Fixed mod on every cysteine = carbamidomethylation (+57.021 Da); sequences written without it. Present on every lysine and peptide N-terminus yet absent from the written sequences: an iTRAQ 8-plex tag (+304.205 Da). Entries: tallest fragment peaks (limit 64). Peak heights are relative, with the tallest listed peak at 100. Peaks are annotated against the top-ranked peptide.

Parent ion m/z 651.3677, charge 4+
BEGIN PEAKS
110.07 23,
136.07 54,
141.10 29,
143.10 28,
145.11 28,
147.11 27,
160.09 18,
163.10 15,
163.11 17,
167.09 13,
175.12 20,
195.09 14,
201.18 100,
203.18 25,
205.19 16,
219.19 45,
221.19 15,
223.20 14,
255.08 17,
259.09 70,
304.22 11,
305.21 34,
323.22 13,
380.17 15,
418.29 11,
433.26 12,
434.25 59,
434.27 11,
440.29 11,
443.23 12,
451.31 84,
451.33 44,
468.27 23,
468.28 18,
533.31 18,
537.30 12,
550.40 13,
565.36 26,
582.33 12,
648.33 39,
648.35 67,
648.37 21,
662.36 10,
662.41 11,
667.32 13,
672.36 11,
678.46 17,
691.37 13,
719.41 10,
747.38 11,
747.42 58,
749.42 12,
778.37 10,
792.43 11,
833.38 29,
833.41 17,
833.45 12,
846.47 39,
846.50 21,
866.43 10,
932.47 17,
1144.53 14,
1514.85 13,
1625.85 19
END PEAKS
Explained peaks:
y(1) +K: 451.31
y(2) +V: 550.40
y(3) +Q: 678.46
b(1) +E: 434.25
b(2) +V: 533.31
b(3) +D: 648.35
b(4) +V: 747.42
b(12)(2+): 749.42
b(13) +Q: 1625.85
y(5)-H2O: 846.50
y(11)-H2O(2+): 719.41
internal GHGQ: 380.17
H immonium: 110.07
Candidate peptides: {"EVDVVISTVGHGQIADQVK": 0.50, "EVDVVISTVGHGQLADQVK": 0.50}
The sequence fits with Ile and with Leu.

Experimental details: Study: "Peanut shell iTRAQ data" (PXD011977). Sample source (organism): Arachis hypogaea. Proteins were cut into peptides with trypsin. The mass spectrometer was TripleTOF 5600.